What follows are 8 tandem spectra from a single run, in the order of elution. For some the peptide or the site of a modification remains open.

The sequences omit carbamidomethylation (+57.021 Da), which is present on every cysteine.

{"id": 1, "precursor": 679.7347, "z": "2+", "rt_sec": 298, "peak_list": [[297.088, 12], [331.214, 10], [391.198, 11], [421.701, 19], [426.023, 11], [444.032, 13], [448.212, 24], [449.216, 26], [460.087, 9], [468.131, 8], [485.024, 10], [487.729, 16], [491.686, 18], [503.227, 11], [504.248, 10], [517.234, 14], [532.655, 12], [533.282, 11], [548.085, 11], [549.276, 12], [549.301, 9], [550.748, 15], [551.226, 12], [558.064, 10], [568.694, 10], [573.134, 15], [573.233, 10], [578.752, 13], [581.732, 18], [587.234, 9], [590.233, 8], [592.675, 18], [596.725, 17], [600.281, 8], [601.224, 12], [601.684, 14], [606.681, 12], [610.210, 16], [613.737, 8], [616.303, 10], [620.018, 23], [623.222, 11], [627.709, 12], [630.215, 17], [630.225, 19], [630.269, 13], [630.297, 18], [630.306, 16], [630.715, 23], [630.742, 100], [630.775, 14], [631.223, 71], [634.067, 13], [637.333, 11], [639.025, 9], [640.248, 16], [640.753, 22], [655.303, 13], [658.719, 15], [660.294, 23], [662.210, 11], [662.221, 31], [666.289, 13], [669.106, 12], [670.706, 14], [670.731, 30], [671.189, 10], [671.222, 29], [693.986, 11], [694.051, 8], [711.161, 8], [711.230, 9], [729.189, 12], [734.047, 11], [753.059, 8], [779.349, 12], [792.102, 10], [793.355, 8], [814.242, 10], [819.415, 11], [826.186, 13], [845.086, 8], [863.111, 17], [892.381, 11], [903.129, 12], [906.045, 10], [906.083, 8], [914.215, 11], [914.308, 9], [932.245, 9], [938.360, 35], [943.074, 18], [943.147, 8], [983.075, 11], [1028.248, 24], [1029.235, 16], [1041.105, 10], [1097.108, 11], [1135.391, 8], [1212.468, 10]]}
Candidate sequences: {"SHY[Phospho]Y[Phospho]DSDRR": 0.85, "S[Phospho]HYY[Phospho]DSDRR": 0.10}
The doubt is over which residue is modified.
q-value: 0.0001
From protein: Histone-lysine N-methyltransferase SETD2 (SETD2, Q9BYW2)
Stretches of unproven order: S1-Y3, S6-D7
Assigned peaks under the best match: b3 (468.131), y4 (533.282), b8++ (592.675), y8-NH3++ (627.709), y5-H2O (630.297), precursor-H3PO4++ (630.742), precursor-H2O++ (670.731), precursor-NH3++ (671.222), b4 (711.161), b5 (826.186), b7 (1028.248)

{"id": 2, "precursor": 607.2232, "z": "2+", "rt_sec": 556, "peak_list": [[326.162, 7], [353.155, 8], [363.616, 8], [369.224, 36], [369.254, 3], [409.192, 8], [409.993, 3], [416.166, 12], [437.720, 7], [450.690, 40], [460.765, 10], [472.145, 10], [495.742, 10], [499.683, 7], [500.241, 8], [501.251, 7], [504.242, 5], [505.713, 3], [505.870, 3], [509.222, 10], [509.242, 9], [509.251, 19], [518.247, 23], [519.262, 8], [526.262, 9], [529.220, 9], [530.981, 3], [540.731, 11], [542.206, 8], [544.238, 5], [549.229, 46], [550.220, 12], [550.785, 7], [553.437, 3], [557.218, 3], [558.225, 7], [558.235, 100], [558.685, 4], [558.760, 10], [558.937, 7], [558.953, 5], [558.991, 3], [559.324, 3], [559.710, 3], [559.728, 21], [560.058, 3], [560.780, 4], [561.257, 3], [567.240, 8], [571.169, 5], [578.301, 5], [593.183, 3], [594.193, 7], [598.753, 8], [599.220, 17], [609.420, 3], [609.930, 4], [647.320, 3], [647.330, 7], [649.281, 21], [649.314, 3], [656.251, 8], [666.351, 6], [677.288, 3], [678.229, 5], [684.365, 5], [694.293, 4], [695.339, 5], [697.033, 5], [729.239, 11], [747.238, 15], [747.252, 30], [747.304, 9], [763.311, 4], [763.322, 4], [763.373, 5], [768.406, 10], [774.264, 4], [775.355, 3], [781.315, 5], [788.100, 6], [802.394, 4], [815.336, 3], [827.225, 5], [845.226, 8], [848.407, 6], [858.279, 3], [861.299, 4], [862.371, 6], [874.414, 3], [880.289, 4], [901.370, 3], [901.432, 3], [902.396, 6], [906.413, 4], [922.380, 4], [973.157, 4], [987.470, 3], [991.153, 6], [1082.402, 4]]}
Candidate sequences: {"SGAHS[Phospho]SAS[Phospho]PPR": 0.80, "SGAHSS[Phospho]AS[Phospho]PPR": 0.10, "SGAHS[Phospho]S[Phospho]ASPPR": 0.05}
The doubt is over which residue is modified.
From protein: Negative elongation factor E (NELFE, P18615)
Assigned peaks under the best match: b4 (353.155), y3 (369.224), y8-H3PO4++ (450.690), y8++ (499.683), precursor-H3PO4++ (558.235), b7 (678.229), y6 (694.293), b8-H3PO4 (747.252), y7-H3PO4 (763.311), b8-H2O (827.225), b8 (845.226), y7 (861.299)

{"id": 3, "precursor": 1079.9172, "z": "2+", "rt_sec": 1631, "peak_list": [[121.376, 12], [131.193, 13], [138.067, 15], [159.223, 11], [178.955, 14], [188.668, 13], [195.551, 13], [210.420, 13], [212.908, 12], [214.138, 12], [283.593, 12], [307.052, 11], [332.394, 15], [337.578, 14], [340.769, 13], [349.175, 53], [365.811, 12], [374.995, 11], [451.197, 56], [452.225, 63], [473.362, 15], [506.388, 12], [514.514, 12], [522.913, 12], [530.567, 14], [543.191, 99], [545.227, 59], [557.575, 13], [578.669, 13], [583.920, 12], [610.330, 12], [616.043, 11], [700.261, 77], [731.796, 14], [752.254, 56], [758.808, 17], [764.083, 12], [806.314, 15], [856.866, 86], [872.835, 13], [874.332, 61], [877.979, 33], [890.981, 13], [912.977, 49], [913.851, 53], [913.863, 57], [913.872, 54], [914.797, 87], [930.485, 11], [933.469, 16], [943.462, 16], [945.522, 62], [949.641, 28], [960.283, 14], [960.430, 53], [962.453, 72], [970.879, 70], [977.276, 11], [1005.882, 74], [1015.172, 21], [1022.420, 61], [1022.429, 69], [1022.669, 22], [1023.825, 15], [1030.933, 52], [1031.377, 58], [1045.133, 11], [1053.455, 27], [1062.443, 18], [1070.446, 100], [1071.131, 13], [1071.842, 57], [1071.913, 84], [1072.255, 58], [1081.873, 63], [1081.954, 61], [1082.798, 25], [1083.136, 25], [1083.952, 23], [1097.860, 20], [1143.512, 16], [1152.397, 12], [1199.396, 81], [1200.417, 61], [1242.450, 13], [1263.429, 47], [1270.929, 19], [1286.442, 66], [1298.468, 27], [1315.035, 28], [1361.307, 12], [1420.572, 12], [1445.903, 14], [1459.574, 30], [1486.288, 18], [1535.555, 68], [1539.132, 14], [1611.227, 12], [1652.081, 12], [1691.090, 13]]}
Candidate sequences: {"SMNPNVSMVSS[Phospho]ASSS[Phospho]PSSSR": 0.20, "SMNPNVSMVSS[Phospho]ASSSPSSS[Phospho]R": 0.15, "SMNPNVSMVSS[Phospho]ASSSPS[Phospho]SSR": 0.10, "SMNPNVSMVSS[Phospho]ASSSPSS[Phospho]SR": 0.10, "another sequence or form": 0.45}
The doubt is over which residue is modified.
Assigned peaks under the best match: y6 (700.261), y8 (874.332), y17++ (913.851), b9 (960.430), y18++ (970.879), precursor-H3PO4++ (1030.933), y11 (1199.396), y12 (1298.468), b14 (1459.574)

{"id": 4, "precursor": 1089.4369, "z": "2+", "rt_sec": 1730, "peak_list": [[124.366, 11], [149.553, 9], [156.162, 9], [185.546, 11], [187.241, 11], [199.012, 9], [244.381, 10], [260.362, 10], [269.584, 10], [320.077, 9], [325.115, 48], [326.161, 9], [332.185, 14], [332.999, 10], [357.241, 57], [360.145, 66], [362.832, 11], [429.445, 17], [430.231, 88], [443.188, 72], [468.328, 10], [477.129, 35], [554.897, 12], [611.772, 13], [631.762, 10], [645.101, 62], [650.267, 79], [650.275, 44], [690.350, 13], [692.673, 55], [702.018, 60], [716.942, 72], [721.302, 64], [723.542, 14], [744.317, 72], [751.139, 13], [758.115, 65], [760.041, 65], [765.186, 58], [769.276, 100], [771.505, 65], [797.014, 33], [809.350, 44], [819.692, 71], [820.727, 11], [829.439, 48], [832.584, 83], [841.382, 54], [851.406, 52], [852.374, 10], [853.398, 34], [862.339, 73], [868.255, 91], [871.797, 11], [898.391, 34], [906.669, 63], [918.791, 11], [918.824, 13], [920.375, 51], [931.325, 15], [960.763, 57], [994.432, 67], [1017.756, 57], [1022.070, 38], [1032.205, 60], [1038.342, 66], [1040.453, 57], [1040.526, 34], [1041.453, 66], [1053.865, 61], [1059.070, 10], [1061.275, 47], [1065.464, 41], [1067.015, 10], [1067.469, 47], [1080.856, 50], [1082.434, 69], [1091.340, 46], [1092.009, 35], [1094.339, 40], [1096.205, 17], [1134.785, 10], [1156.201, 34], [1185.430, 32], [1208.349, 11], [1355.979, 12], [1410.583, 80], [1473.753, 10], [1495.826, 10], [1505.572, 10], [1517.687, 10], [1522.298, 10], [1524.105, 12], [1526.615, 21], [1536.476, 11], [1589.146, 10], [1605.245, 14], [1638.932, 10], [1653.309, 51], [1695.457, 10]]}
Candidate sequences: {"S[Phospho]QSGTLDGESAAWSASGEDSR": 0.85, "another sequence or form": 0.15}
From protein: Tuberin (TSC2, P49815)
Stretches of unproven order: S1-S3, G4-D7, G8-A11, W13-S14, S16-R21
Assigned peaks: y3-NH3 (360.145), b5-H3PO4 (443.188), y6 (650.275), y7 (721.302), b7 (769.276), y18++ (898.391), y9 (994.432), precursor-H3PO4++ (1040.453), y10 (1065.464)

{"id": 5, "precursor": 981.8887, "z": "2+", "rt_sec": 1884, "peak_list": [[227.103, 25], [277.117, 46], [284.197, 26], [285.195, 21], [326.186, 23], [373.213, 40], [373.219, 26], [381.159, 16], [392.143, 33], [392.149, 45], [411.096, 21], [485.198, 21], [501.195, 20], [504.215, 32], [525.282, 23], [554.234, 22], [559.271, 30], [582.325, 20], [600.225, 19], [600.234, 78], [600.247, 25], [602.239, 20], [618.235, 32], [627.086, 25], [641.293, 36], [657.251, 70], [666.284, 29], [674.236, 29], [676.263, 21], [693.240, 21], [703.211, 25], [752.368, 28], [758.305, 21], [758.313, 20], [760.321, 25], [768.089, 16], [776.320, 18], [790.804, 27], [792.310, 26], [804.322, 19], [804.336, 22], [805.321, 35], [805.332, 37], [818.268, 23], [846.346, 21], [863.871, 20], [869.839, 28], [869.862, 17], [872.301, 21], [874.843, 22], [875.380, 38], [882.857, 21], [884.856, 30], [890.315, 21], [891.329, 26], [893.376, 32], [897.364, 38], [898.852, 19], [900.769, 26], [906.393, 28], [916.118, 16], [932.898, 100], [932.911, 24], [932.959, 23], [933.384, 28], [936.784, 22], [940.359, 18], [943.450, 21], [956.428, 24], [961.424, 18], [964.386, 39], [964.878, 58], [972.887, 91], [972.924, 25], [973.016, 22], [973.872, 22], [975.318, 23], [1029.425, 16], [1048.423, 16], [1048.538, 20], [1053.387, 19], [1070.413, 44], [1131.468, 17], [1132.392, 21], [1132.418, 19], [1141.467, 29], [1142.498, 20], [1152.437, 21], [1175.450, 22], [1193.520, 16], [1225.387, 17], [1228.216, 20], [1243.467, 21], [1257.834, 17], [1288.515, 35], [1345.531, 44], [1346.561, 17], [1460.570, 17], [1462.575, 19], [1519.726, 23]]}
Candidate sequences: {"EPFEDGFANGEEST[Phospho]PTR": 0.75, "EPFEDGFANGEES[Phospho]TPTR": 0.20}
The doubt is over which residue is modified.
From protein: Solute carrier family 12 member 2 (SLC12A2, P55011)
Assigned peaks under the best match: b2 (227.103), y3 (373.219), int(FED) (392.143), b4-H2O (485.198), y4 (554.234), b5-H2O (600.234), b5 (618.235), b6-H2O (657.251), b7-H2O (804.322), b8 (893.376), precursor-H3PO4++ (932.898), precursor-H2O++ (972.887), y9-NH3 (1053.387), y9 (1070.413), y10 (1141.467), b11-H2O (1175.450), y11 (1288.515), y12 (1345.531), y13 (1460.570)

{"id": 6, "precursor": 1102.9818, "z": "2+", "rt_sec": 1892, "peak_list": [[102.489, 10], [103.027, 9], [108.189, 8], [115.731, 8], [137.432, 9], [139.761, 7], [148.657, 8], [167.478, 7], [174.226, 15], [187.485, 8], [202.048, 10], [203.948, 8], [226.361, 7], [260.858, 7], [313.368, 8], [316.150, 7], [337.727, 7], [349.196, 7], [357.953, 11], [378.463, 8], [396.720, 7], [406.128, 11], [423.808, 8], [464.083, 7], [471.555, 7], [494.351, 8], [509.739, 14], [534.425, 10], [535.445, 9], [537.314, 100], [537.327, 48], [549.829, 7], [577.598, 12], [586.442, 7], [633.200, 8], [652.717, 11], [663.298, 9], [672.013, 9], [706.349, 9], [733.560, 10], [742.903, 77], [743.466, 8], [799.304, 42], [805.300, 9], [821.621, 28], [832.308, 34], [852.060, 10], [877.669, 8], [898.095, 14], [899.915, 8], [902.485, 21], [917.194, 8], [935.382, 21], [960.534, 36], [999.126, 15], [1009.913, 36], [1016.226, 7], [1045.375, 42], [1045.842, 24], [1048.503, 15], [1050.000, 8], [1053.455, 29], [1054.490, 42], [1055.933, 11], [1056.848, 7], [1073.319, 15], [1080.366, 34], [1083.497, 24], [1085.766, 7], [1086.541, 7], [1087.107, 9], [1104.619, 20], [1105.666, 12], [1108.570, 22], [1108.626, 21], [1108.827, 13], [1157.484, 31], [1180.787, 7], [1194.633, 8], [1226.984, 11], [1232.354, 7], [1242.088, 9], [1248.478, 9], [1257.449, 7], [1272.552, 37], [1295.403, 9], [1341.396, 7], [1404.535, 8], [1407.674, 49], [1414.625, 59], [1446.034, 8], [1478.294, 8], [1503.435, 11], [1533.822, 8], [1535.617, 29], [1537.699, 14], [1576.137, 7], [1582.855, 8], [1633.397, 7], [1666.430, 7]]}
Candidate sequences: {"APEEGDAEVMQLGSSS[Phospho]PPPAR": 0.50, "APEEGDAEVMQLGS[Phospho]SSPPPAR": 0.25, "APEEGDAEVMQLGSS[Phospho]SPPPAR": 0.15}
The doubt is over which residue is modified.
From protein: PWWP domain-containing protein 2B (PWWP2B, Q6NUJ5)
Assigned peaks under the best match: y5 (537.314), b8 (799.304), y9 (935.382), y19-H2O++ (1009.913), y10 (1048.503), b11 (1157.484), b14 (1414.625)

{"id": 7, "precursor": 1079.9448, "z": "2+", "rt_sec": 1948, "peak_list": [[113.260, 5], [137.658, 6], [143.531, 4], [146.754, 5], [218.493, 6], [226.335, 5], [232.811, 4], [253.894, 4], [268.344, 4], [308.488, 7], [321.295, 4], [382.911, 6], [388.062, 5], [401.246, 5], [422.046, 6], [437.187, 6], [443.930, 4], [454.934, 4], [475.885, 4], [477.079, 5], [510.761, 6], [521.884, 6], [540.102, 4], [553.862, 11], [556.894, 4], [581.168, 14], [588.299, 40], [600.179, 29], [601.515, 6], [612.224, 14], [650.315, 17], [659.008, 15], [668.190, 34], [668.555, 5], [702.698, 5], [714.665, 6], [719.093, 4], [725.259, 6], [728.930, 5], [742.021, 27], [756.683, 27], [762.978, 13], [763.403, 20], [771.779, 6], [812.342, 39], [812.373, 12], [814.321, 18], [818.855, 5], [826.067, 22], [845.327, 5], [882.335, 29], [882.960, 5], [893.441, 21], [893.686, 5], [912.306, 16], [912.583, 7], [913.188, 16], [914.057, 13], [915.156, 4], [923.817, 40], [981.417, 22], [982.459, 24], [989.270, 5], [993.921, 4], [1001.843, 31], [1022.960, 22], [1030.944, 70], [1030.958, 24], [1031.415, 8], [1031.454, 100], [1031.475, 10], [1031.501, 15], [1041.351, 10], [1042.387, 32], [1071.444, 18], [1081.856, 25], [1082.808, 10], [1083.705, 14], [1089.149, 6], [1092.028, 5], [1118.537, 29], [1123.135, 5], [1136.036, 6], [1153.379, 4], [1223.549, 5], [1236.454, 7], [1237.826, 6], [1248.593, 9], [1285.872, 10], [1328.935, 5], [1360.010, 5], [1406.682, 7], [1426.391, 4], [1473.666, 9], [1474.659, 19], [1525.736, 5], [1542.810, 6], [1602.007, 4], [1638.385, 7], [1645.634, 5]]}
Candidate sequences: {"GESS[Phospho]ASSPEEPEEITCLEK": 0.40, "GESSASS[Phospho]PEEPEEITCLEK": 0.15, "GESSAS[Phospho]SPEEPEEITCLEK": 0.15, "GES[Phospho]SASSPEEPEEITCLEK": 0.10}
The doubt is over which residue is modified.
From protein: A-kinase anchor protein 12 (AKAP12, Q02952)
Assigned peaks under the best match: b6-H2O (581.168), y5 (650.315), b7-H2O (668.190), y6 (763.403), b9-H3PO4 (814.321), b9 (912.306), precursor-H3PO4++ (1030.958), b10 (1041.351), precursor-NH3++ (1071.444), y9 (1118.537), y12 (1473.666)

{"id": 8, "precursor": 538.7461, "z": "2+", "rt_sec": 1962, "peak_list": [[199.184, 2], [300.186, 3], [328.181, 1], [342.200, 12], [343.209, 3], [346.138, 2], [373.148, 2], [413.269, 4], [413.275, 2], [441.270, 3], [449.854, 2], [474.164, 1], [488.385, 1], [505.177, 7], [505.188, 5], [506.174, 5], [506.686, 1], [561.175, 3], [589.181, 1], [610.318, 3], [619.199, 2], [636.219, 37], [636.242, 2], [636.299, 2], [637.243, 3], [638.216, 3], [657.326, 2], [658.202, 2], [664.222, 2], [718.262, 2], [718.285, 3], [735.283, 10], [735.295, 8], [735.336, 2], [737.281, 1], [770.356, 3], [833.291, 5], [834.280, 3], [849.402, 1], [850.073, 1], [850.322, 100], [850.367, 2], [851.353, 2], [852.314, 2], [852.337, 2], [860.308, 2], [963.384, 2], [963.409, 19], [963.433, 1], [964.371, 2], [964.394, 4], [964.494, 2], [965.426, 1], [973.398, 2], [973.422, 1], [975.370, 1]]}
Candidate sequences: {"ILDVMY[Phospho]SR": 0.99}
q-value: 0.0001
From protein: DNA-dependent protein kinase catalytic subunit (PRKDC, P78527)
Stretches of unproven order: Y6-R8
Assigned peaks: a2 (199.184), b3 (342.200), a4 (413.275), b4 (441.270), y3 (505.177), int(VMY[Phospho]S) (561.175), y4-NH3 (619.199), y4 (636.219), y5-NH3 (718.262), y5 (735.295), y6-NH3 (833.291), y6 (850.322), y7 (963.409)

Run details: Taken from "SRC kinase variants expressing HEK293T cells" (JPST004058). The sample is from Homo sapiens. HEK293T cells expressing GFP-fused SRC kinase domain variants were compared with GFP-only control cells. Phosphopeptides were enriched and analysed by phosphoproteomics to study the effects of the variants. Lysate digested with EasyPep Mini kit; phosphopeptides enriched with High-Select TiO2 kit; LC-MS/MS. Conditions of this sample: strain: HEK293T; material: cell lysate; extract: TiO2 phosphopeptide enrichment. Digestion protease: trypsin.